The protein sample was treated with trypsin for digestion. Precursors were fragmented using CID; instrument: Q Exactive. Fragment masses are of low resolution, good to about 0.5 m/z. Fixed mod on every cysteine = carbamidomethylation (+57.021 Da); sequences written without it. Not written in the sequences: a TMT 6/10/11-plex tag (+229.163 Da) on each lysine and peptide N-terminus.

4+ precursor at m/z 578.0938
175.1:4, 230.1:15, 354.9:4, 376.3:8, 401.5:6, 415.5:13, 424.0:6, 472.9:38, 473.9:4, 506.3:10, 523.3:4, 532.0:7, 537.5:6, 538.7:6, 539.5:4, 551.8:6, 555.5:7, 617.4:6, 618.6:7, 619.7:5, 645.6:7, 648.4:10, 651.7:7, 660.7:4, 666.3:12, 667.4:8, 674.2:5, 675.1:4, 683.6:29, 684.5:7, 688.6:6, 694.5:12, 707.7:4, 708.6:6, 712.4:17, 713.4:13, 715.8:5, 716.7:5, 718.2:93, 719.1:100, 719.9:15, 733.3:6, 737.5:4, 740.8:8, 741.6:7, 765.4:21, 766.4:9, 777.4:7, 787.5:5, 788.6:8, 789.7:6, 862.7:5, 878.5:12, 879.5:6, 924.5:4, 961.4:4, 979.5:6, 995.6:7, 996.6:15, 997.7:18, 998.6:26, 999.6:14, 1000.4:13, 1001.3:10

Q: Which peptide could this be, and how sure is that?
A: KLEDECTELKK
Probability: 99%

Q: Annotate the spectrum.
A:
472.9 b4 2+
683.6 y7 2+
415.5 b3 2+
376.3 y1
617.4 b6 2+

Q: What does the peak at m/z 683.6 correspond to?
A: The annotation at m/z 683.6 is y7 2+, which stands for the last 7 residues (ECTELKK), charge 2+.

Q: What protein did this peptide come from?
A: Myosin-7B (Myh7b, A2AQP0), residues 949 to 959.

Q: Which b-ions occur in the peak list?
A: b3, b4 and b6.

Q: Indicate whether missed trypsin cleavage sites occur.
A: Yes; the enzyme missed 2, after K1 and K10.